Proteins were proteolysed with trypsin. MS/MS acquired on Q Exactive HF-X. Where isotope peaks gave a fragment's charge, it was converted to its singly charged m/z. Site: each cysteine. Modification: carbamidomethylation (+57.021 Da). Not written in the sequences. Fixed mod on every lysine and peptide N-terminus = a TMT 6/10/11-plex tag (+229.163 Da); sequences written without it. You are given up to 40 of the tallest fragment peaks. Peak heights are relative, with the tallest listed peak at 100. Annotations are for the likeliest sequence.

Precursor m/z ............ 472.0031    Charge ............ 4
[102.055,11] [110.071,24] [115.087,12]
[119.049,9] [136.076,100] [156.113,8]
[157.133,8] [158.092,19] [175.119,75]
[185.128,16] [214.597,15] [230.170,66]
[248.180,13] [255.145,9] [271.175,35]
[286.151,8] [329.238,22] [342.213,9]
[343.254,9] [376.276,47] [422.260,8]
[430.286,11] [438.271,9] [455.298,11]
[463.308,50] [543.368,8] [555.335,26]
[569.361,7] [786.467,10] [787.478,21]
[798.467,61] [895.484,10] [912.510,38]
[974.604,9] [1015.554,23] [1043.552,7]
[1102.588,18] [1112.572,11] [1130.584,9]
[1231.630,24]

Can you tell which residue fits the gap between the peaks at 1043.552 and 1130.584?
Taking the difference yields 87.032, in agreement with serine (S), residue mass 87.032.

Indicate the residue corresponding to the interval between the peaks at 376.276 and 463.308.
The interval measures 87.032 and matches serine (S), residue mass 87.032.

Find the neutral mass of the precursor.
Subtract 1.00728 from the m/z and multiply the result by 4: 1883.983 Da.

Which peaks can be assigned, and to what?
m/z 376.276: y1 +K
m/z 463.308: y2 +S
m/z 430.286: b2 +SI
m/z 798.467: b5 +RPD
m/z 912.510: b6 +N
m/z 1043.552: b7 +M
m/z 1130.584: b8 +S
m/z 569.361: b3-17
m/z 895.484: b6-17
m/z 1112.572: b8-18
m/z 1015.554: a7
m/z 1102.588: a8
m/z 102.055: imm. E
m/z 136.076: imm. Y
m/z 230.170: intact tag

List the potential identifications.
#1 SIRPDNMSEYSK (confidence 99%)